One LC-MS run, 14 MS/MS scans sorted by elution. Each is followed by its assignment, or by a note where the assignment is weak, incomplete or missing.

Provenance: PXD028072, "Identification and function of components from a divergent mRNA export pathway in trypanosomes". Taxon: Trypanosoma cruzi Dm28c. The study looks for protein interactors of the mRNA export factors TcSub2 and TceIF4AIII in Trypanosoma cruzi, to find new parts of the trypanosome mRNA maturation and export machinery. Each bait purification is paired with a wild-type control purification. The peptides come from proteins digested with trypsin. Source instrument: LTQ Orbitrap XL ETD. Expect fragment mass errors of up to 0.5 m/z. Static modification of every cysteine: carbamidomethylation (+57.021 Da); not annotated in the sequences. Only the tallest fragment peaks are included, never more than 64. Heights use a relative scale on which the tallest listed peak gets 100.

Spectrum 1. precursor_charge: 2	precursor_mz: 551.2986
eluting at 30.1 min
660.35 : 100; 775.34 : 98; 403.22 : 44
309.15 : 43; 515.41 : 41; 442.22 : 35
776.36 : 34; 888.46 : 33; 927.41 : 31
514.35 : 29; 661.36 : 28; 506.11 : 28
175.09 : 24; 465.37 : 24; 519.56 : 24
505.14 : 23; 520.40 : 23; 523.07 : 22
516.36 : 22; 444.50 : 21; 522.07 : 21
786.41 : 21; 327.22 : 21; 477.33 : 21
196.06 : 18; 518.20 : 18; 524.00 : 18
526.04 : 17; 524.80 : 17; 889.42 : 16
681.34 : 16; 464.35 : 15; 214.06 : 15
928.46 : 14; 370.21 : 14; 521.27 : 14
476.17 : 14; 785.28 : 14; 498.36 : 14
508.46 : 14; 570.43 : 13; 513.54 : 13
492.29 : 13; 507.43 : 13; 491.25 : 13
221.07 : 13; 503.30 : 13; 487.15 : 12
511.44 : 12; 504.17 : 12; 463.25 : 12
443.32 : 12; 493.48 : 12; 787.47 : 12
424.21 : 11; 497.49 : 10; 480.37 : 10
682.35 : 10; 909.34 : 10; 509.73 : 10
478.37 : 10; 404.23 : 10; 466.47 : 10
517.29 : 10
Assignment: (+27.99)-GKLDKELDR (prob. 0.85) / another sequence or form (prob. 0.15)
Monoisotopic mass: 1100.5826 Da
Intensity explained: 45%
Neutral mass: 1100.583 Da
Ions assigned: {"175.09": "y1+", "196.06": "b2-H2O+", "214.06": "b2+", "309.15": "b3-H2O+", "327.22": "b3+", "403.22": "y3+", "404.23": "y3+ isotope", "424.21": "b4-H2O+", "442.22": "b4+", "443.32": "b4+ isotope", "660.35": "y5+", "661.36": "y5+ isotope", "681.34": "b6-H2O+", "775.34": "y6+", "776.36": "y6+ isotope", "888.46": "y7+", "889.42": "y7+ isotope", "927.41": "b8+", "928.46": "b8+ isotope"}

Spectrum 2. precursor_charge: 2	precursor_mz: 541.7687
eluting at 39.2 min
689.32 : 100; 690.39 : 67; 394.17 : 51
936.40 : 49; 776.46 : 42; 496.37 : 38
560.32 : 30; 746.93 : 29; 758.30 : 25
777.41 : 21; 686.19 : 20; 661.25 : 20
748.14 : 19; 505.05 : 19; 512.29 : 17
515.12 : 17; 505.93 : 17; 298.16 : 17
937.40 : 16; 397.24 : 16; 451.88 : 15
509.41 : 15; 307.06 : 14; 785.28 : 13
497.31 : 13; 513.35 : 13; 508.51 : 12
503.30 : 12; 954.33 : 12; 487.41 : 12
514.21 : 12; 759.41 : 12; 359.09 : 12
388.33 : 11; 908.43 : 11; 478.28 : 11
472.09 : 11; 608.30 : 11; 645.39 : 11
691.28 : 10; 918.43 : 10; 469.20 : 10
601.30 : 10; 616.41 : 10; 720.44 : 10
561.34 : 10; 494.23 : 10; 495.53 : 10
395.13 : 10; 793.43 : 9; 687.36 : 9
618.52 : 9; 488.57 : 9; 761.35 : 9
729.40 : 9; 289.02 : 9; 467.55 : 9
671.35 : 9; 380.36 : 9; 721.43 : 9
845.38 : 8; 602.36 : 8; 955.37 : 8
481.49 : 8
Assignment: (+27.99)-LRVYESCK (prob. 0.90)
Monoisotopic mass: 1081.5226 Da
Intensity explained: 40%
Taxon: Trypanosoma cruzi
Neutral mass: 1081.523 Da
Ions assigned: {"298.16": "b2+", "307.06": "y2+", "394.17": "y3+", "395.13": "y3+ isotope", "397.24": "b3+", "560.32": "b4+", "561.34": "b4+ isotope", "671.35": "b5-H2O+", "686.19": "y5+", "687.36": "y5+ isotope", "689.32": "b5+", "776.46": "b6+", "777.41": "b6+ isotope", "785.28": "y6+", "918.43": "b7-H2O+", "936.40": "b7+", "937.40": "b7+ isotope"}

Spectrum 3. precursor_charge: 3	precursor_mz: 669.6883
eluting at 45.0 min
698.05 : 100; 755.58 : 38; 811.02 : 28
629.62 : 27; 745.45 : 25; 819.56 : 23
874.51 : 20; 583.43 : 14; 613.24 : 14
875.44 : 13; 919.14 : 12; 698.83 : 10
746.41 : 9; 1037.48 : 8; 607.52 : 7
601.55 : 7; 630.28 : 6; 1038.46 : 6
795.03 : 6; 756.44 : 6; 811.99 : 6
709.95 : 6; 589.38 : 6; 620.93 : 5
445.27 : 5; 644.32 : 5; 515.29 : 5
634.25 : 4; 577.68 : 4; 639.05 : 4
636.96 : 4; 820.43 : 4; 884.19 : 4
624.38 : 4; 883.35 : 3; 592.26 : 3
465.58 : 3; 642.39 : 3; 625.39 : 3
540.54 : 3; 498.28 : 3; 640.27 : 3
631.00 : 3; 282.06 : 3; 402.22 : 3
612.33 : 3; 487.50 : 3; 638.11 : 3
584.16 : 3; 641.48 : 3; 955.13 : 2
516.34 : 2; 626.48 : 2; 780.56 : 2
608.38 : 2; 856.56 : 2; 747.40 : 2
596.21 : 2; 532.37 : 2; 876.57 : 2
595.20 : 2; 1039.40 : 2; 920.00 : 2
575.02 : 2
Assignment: VAAQQDPPS(+27.99)VLQEELAKR (prob. 0.60) / VAAQQDPPSVLQEELAK(+27.99)R (prob. 0.20) / another sequence or form (prob. 0.20)
These differ only in where the modification sits.
Neutral mass: 2006.043 Da
Ions assigned (first sequence): {"498.28": "b5+", "583.43": "y15-H2O+++", "595.20": "b6-H2O+", "613.24": "b6+", "698.05": "y12++", "745.45": "y6+", "746.41": "y6+ isotope", "755.58": "y13++", "819.56": "y14++", "874.51": "y15-H2O++", "919.14": "y16++"}

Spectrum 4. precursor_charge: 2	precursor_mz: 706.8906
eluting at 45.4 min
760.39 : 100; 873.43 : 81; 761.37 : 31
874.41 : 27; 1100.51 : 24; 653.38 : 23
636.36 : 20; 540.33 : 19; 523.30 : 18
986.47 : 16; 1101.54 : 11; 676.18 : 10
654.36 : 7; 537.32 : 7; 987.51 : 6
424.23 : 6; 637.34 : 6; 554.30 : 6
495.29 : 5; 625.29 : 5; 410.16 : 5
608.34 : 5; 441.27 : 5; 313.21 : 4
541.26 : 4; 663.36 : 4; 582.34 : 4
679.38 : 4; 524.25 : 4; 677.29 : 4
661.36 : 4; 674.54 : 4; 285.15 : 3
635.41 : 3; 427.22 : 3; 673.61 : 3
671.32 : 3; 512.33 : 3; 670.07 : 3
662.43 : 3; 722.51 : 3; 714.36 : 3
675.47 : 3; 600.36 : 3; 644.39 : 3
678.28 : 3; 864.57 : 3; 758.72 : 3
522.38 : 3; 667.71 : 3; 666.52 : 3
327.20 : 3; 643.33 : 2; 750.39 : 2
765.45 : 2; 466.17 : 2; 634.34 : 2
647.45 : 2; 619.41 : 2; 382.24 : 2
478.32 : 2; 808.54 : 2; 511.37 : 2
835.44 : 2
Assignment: AAAVNIIPS(+27.99)TTGAAK (prob. 0.40) / AAAVNIIPST(+27.99)TGAAK (prob. 0.25) / AAAVNIIPSTT(+27.99)GAAK (prob. 0.25) / another sequence or form (prob. 0.10)
These differ only in where the modification sits.
Neutral mass: 1411.767 Da
Ions assigned (first sequence): {"285.15": "a4+", "313.21": "b4+", "410.16": "b5-NH3+", "427.22": "b5+", "512.33": "a6+", "522.38": "b6-H2O+", "523.30": "b6-NH3+", "524.25": "b6-NH3+ isotope", "540.33": "b6+", "541.26": "b6+ isotope", "600.36": "y12++", "635.41": "b7-H2O+", "636.36": "b7-NH3+", "637.34": "b7-NH3+ isotope", "653.38": "b7+", "654.36": "b7+ isotope", "663.36": "y7+", "750.39": "b8+", "760.39": "y8+", "761.37": "y8+ isotope", "873.43": "y9+", "874.41": "y9+ isotope", "986.47": "y10+", "987.51": "y10+ isotope", "1100.51": "y11+", "1101.54": "y11+ isotope"}

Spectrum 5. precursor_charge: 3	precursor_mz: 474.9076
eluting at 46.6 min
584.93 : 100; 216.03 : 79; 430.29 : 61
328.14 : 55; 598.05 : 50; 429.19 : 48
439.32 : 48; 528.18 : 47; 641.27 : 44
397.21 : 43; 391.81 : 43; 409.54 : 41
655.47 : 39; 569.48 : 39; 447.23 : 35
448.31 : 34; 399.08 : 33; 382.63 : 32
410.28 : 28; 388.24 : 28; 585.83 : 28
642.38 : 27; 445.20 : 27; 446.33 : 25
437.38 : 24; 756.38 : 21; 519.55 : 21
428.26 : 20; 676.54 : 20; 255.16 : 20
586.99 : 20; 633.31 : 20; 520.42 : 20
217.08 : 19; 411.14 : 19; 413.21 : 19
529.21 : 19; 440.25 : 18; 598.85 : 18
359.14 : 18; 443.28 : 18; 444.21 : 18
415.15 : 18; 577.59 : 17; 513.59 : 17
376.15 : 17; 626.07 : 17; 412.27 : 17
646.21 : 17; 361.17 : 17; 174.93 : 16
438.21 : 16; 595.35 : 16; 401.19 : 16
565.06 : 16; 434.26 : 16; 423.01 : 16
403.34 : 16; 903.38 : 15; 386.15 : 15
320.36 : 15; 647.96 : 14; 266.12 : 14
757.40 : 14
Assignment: (+26.02)-IDHKFDLMYSK (prob. 0.65) / another sequence or form (prob. 0.35)
Neutral mass: 1421.701 Da
Ions assigned: {"255.16": "b2+", "391.81": "b6++", "397.21": "y3+", "439.32": "b7-H2O++", "528.18": "y4+", "529.21": "y4+ isotope", "584.93": "y9++", "595.35": "b9++", "641.27": "y5+", "756.38": "y6+", "903.38": "y7+"}

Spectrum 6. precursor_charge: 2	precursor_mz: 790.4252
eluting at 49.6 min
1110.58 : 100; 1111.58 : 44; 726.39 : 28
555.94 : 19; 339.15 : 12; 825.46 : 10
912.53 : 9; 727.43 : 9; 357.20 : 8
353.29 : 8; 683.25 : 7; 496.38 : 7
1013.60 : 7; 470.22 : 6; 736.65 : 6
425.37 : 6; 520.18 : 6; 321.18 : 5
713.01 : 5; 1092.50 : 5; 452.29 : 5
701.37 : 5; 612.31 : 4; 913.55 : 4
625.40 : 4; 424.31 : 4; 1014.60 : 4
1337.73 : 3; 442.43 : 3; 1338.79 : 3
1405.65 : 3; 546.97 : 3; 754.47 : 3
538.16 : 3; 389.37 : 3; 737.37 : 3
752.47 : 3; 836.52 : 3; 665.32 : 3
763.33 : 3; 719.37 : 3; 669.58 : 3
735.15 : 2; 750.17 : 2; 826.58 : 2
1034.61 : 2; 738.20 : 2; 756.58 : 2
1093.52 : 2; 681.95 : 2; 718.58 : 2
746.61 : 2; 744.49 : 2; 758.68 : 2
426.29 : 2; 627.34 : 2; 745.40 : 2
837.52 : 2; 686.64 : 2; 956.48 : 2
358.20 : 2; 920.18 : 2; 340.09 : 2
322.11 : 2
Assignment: (+42.01)-LSNLPTSVTEAHIR (prob. 0.85) / another sequence or form (prob. 0.15)
Monoisotopic mass: 1578.8366 Da
Intensity explained: 74%
Taxon: Trypanosoma cruzi
Neutral mass: 1578.836 Da
Ions assigned: {"339.15": "b3-H2O+", "357.20": "b3+", "358.20": "b3+ isotope", "425.37": "y3+", "426.29": "y3+ isotope", "442.43": "a4+", "452.29": "b4-H2O+", "470.22": "b4+", "496.38": "y4+", "555.94": "y10++", "625.40": "y5+", "669.58": "y12++", "713.01": "y13++", "726.39": "y6+", "727.43": "y6+ isotope", "737.37": "b7-H2O+", "825.46": "y7+", "836.52": "b8-H2O+", "912.53": "y8+", "913.55": "y8+ isotope", "1013.60": "y9+", "1014.60": "y9+ isotope", "1110.58": "y10+", "1111.58": "y10+ isotope", "1337.73": "y12+", "1338.79": "y12+ isotope", "1405.65": "b13+"}

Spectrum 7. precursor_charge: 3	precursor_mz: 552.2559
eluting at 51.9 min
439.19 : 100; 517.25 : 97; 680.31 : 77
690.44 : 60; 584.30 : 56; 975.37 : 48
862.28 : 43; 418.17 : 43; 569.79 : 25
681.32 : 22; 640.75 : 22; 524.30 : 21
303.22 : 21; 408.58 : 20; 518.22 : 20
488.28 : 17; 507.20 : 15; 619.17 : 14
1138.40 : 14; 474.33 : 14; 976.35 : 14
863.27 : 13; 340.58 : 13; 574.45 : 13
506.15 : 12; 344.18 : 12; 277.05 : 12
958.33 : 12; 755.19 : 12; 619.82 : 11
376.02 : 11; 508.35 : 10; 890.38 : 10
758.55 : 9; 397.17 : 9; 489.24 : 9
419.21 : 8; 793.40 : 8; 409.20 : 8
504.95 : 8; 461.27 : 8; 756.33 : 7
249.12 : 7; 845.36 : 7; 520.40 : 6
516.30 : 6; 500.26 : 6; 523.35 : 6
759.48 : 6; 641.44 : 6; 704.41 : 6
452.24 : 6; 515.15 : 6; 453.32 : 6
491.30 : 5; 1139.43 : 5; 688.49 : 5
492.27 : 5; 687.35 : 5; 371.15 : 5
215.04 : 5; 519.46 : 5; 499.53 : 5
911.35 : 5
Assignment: FMNNPT(+27.99)EIYVDQR (prob. 0.80) / another sequence or form (prob. 0.20)
Neutral mass: 1653.746 Da
Ions assigned: {"303.22": "y2+", "340.58": "y5++", "376.02": "b3-NH3+", "397.17": "y6++", "418.17": "y3+", "419.21": "y3+ isotope", "488.28": "b8++", "500.26": "y4-NH3+", "507.20": "b4+", "517.25": "y4+", "518.22": "y4+ isotope", "569.79": "b9++", "619.17": "b10++", "680.31": "y5+", "681.32": "y5+ isotope", "793.40": "y6+", "845.36": "b7-NH3+", "862.28": "b7+", "863.27": "b7+ isotope", "958.33": "b8-NH3+", "975.37": "b8+", "976.35": "b8+ isotope", "1138.40": "b9+", "1139.43": "b9+ isotope"}

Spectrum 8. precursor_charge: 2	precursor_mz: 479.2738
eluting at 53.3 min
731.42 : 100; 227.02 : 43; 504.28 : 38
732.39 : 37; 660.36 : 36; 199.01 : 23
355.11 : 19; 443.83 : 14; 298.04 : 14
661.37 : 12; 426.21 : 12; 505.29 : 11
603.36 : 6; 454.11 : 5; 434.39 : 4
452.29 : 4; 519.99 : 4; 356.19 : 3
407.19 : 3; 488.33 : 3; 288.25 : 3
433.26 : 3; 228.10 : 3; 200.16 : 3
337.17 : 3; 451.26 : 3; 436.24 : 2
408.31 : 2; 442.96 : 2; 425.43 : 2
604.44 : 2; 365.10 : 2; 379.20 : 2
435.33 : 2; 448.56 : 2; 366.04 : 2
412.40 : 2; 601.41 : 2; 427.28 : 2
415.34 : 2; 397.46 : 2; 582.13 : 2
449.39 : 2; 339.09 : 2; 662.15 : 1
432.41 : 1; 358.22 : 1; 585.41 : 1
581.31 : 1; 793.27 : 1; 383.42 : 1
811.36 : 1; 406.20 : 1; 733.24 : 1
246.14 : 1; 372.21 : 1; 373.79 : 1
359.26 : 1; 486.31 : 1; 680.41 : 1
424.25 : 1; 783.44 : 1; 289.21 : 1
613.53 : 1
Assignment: (+26.02)-AEAGVPFLK (prob. 0.75) / another sequence or form (prob. 0.25)
Neutral mass: 956.533 Da
Ions assigned: {"199.01": "a2+", "227.02": "b2+", "298.04": "b3+", "337.17": "b4-H2O+", "355.11": "b4+", "356.19": "b4+ isotope", "407.19": "y3+", "426.21": "a5+", "436.24": "b5-H2O+", "454.11": "b5+", "504.28": "y4+", "505.29": "y4+ isotope", "603.36": "y5+", "604.44": "y5+ isotope", "660.36": "y6+", "661.37": "y6+ isotope", "731.42": "y7+", "732.39": "y7+ isotope"}

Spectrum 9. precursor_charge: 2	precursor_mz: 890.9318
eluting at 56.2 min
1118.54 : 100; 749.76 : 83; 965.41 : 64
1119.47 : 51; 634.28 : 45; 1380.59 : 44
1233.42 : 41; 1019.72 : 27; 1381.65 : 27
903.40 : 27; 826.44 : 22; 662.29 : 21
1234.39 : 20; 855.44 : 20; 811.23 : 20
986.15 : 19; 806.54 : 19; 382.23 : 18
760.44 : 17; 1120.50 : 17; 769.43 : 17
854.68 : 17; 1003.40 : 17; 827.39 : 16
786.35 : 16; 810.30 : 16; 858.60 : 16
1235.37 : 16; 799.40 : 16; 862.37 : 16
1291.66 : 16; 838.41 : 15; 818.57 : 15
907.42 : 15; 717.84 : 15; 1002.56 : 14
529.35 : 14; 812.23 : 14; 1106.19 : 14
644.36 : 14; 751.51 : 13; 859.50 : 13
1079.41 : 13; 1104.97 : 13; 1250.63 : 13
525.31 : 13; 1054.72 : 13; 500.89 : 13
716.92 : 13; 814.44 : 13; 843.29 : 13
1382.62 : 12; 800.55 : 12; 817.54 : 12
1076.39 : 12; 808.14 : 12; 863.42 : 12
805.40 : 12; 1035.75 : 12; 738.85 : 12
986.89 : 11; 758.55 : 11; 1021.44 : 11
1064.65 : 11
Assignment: SAGAIFDPNTGM(+15.99)LNLSR as its M+1 isotope (prob. 0.55) / SAGAIFDPN(+0.98)TGM(+15.99)LNLSR (prob. 0.30)
A deamidated peptide is hard to tell from a heavier isotope of the unmodified one.
Taxon: Trypanosoma cruzi
Neutral mass: 1779.849 Da (M+1 peak)
Ions assigned (first sequence): {"382.23": "b5-H2O+", "529.35": "b6-H2O+", "634.28": "a7+", "644.36": "b7-H2O+", "662.29": "b7+", "806.54": "y7+", "855.44": "b9-H2O+", "907.42": "y8+", "1021.44": "y9+", "1118.54": "y10+", "1119.47": "y10+ isotope", "1233.42": "y11+", "1234.39": "y11+ isotope", "1291.66": "b13+", "1380.59": "y12+", "1381.65": "y12+ isotope"}

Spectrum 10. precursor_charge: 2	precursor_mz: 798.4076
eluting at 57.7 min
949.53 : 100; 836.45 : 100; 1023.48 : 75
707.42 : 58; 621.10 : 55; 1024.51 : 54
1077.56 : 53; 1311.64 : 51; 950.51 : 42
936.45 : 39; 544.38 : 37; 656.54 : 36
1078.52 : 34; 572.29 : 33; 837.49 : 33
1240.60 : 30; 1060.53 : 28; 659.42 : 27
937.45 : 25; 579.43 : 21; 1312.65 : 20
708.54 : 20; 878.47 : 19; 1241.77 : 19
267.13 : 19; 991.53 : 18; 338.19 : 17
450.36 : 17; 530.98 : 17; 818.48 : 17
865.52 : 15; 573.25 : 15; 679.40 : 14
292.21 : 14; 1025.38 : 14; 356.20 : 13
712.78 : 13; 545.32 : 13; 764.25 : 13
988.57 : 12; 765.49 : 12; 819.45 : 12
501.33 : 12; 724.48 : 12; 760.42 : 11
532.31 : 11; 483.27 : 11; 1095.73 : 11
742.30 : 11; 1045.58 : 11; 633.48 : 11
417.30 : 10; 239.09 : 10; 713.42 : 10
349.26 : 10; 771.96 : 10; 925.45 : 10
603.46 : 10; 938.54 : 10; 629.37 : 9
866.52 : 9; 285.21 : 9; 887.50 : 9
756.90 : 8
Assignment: (+42.01)-ELAYQIEQEFKR (prob. 0.60) / another sequence or form (prob. 0.40)
Neutral mass: 1594.801 Da
Ions assigned: {"267.13": "b2-H2O+", "285.21": "b2+ or y2-H2O+", "338.19": "b3-H2O+", "356.20": "b3+", "450.36": "y3+", "501.33": "b4-H2O+", "579.43": "y4+", "621.10": "y9++", "629.37": "b5-H2O+", "656.54": "y10++", "707.42": "y5+", "708.54": "y5+ isotope", "742.30": "b6-H2O+", "760.42": "b6+", "818.48": "y6-H2O+", "836.45": "y6+", "837.49": "y6+ isotope", "949.53": "y7+", "950.51": "y7+ isotope", "1060.53": "y8-NH3+", "1077.56": "y8+", "1078.52": "y8+ isotope", "1240.60": "y9+", "1241.77": "y9+ isotope", "1311.64": "y10+", "1312.65": "y10+ isotope"}

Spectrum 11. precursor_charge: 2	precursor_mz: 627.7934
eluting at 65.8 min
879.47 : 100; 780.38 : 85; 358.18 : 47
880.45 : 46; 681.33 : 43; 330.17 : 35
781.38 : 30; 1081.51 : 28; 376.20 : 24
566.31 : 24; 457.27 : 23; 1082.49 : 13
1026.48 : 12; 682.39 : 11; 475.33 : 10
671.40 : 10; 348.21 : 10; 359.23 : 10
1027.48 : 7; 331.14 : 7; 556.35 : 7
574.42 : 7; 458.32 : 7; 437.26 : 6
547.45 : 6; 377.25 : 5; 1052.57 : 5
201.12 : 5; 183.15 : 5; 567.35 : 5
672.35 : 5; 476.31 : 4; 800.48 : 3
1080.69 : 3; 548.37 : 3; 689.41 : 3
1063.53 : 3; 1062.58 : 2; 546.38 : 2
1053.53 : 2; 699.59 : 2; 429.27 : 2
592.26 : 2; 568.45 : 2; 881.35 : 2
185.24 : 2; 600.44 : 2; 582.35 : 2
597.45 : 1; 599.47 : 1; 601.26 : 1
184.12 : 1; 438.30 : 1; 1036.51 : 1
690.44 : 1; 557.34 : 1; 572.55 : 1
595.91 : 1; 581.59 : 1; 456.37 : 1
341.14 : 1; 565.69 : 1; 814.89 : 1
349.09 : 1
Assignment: (+42.01)-WFVVDEFDR (prob. 0.65) / another sequence or form (prob. 0.35)
Neutral mass: 1253.572 Da
Ions assigned: {"201.12": "a1+", "348.21": "a2+", "358.18": "b2-H2O+", "359.23": "b2-H2O+ isotope", "376.20": "b2+", "377.25": "b2+ isotope", "437.26": "y3+", "438.30": "y3+ isotope", "457.27": "b3-H2O+", "458.32": "b3-H2O+ isotope", "475.33": "b3+", "476.31": "b3+ isotope", "546.38": "a4+", "556.35": "b4-H2O+", "557.34": "b4-H2O+ isotope", "566.31": "y4+", "567.35": "y4+ isotope", "574.42": "b4+", "671.40": "b5-H2O+", "681.33": "y5+", "682.39": "y5+ isotope", "689.41": "b5+", "690.44": "b5+ isotope", "780.38": "y6+", "781.38": "y6+ isotope", "800.48": "b6-H2O+", "879.47": "y7+", "880.45": "y7+ isotope", "1026.48": "y8+", "1027.48": "y8+ isotope", "1052.57": "a8+", "1062.58": "b8-H2O+", "1063.53": "b8-NH3+"}

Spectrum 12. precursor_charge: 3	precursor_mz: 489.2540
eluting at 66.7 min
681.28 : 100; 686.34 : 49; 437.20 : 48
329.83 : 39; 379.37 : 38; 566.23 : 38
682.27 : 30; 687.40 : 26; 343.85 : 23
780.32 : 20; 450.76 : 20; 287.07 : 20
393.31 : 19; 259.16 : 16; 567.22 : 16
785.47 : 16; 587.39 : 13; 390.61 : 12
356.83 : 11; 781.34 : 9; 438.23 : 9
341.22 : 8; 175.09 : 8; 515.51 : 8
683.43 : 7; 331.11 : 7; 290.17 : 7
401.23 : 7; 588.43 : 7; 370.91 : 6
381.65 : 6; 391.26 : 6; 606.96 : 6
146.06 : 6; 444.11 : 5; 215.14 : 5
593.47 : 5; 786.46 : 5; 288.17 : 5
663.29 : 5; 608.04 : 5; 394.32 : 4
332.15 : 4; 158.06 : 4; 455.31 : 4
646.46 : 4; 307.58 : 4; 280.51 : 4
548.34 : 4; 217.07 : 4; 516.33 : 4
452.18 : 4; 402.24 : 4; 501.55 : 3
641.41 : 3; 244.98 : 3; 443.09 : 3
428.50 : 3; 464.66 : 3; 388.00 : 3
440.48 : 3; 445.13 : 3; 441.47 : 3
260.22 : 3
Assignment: (+26.02)-VKWFVVDEFDR (prob. 0.85) / another sequence or form (prob. 0.15)
Monoisotopic mass: 1464.7402 Da
Intensity explained: 63%
Taxon: Trypanosoma cruzi
Neutral mass: 1464.740 Da
Ions assigned: {"158.06": "y1-NH3+", "175.09": "y1+", "290.17": "y2+", "341.22": "y5++", "343.85": "b5++", "390.61": "y6++", "393.31": "b6++", "437.20": "y3+", "438.23": "y3+ isotope", "450.76": "b7++", "566.23": "y4+", "567.22": "y4+ isotope", "587.39": "b4+", "588.43": "b4+ isotope", "606.96": "y9++", "681.28": "y5+", "682.27": "y5+ isotope", "686.34": "b5+", "687.40": "b5+ isotope", "780.32": "y6+", "781.34": "y6+ isotope", "785.47": "b6+", "786.46": "b6+ isotope"}

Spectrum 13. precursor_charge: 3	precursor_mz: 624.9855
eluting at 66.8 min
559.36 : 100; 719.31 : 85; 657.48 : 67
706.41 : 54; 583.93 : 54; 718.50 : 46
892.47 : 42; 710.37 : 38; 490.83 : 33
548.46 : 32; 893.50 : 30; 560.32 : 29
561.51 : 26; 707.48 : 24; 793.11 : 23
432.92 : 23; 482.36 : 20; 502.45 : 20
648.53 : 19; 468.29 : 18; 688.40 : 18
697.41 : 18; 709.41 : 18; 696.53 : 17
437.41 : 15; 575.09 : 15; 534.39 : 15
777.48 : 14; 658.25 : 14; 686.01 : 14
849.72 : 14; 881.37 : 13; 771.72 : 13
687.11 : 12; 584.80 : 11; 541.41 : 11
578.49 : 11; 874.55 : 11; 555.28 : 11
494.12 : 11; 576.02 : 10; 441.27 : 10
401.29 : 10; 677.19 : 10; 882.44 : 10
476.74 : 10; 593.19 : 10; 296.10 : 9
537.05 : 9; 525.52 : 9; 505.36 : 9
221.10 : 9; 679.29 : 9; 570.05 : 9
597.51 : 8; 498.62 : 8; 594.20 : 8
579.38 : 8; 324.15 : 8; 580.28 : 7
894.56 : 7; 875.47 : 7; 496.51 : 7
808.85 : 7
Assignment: GDPHAFANAVDAFGTLLR as its M+1 isotope (prob. 0.99)
Monoisotopic mass: 1870.9326 Da
Intensity explained: 48%
Taxon: Trypanosoma cruzi
Neutral mass: 1871.935 Da (M+1 peak)
Ions assigned: {"401.29": "y3+", "441.27": "b9++", "490.83": "b10++", "496.51": "y9++", "502.45": "y4+", "548.46": "b11++", "559.36": "y5+", "560.32": "y5+ isotope", "583.93": "b12++", "657.48": "b13++", "686.01": "b14++", "688.40": "y6-H2O+", "706.41": "y6+", "707.48": "y6+ isotope", "777.48": "y7+", "793.11": "b16++ or y15-H2O++", "849.72": "b17++", "881.37": "b9+", "892.47": "y8+", "893.50": "y8+ isotope"}

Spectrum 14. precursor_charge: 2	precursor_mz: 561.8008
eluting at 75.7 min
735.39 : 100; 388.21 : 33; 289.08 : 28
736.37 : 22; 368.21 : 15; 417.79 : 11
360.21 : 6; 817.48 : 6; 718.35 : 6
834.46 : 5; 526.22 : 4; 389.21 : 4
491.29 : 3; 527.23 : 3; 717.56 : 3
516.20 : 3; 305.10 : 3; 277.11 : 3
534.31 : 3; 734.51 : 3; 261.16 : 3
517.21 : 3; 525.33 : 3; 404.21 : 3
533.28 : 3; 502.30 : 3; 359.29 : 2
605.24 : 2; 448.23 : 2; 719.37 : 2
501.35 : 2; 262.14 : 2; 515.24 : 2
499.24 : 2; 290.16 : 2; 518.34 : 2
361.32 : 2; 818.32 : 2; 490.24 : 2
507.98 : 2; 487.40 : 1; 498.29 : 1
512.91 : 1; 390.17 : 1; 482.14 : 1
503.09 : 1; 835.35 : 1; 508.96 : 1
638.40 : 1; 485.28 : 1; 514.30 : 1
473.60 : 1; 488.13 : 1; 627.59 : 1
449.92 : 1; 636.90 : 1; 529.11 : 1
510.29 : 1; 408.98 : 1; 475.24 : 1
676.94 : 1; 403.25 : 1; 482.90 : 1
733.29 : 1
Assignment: (+27.99)-FIVPFTQSR (prob. 0.80) / another sequence or form (prob. 0.20)
Neutral mass: 1121.587 Da
Ions assigned: {"261.16": "a2+", "262.14": "y2+", "289.08": "b2+", "360.21": "a3+", "368.21": "y6++", "388.21": "b3+", "389.21": "b3+ isotope", "417.79": "y7++", "491.29": "y4+", "718.35": "y6-NH3+", "719.37": "y6-NH3+ isotope", "735.39": "y6+", "736.37": "y6+ isotope", "817.48": "y7-NH3+", "818.32": "y7-NH3+ isotope", "834.46": "y7+", "835.35": "y7+ isotope"}